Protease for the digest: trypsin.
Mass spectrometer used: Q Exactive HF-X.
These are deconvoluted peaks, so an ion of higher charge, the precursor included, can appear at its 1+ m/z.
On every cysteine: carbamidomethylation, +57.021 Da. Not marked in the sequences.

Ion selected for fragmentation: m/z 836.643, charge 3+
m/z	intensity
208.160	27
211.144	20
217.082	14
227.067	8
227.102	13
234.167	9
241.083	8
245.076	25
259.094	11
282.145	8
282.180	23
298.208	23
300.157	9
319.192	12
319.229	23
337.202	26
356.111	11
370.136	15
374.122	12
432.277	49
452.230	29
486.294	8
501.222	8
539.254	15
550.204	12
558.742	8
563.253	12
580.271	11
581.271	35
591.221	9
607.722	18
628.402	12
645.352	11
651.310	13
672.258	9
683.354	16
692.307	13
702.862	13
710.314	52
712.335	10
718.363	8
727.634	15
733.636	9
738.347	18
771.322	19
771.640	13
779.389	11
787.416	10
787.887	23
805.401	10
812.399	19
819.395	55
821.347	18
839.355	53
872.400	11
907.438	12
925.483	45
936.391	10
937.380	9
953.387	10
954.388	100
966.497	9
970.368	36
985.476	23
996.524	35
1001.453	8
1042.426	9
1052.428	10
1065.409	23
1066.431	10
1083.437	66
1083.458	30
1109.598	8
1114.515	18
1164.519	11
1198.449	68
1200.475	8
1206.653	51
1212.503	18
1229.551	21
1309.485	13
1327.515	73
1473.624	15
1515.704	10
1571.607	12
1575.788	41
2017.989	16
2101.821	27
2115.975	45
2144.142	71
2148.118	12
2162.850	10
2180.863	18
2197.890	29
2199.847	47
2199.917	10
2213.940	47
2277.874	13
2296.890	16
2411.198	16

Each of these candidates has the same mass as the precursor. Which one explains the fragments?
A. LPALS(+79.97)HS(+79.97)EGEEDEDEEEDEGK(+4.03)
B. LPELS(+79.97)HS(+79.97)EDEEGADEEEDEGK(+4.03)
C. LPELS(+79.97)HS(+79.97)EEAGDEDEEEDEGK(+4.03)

Which one? A, LPALS(+79.97)HS(+79.97)EGEEDEDEEEDEGK(+4.03).

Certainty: near certain
Fragment matches:
y2	208.16
y3	337.20
y4	452.23
y5	581.27
y6	710.31
y7	839.36
y8	954.39
y9	1083.44
y10	1198.45
y11	1327.52
b2	211.14
b3	282.18
b10++	591.22
y3-H2O	319.19
y5-H2O	563.25
y6-H2O	692.31
y7-H2O	821.35
y9-H2O	1065.41
y11-H2O	1309.49
y20-H3PO4	2296.89
b10-H3PO4	1083.46
b11-H3PO4	1212.50
b14-H3PO4	1571.61
internal EED-H2O	356.11
internal EED	374.12